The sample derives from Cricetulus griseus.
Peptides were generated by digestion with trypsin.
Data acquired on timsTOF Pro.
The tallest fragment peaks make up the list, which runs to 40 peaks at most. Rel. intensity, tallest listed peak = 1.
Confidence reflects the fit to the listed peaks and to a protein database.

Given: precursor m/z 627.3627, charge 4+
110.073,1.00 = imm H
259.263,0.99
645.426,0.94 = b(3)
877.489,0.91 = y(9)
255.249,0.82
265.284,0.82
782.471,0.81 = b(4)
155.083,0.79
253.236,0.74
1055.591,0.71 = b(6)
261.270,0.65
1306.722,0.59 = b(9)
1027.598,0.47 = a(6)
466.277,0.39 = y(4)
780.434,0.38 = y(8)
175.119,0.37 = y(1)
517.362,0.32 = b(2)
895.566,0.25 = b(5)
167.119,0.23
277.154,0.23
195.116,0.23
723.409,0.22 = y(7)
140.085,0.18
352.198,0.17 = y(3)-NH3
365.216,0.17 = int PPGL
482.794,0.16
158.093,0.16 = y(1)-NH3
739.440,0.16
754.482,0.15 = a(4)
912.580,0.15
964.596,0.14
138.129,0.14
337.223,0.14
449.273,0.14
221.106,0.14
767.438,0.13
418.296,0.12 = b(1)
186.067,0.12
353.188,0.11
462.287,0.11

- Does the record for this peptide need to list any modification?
  Yes, list a TMTpro tag on the N-terminus and carbamidomethylation on C6.

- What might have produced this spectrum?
  (+304.21)-LVQHLC(+57.02)PPGLPIPGSGLPPPR
Probability correct: 99%

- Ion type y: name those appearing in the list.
  y1, y4, y7, y8 and y9.

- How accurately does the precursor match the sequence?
  The m/z calculates to 627.3626, so the error is +0.1 ppm.

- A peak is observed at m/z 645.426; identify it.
  The ion at m/z 645.426 is b(3), corresponding to the first 3 residues (LVQ), charge 1+.

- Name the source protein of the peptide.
  Multifunctional protein CAD (Cad, A0A9J7GDP4), residues 374 to 394; the same sequence is also encoded elsewhere (other genes: 1).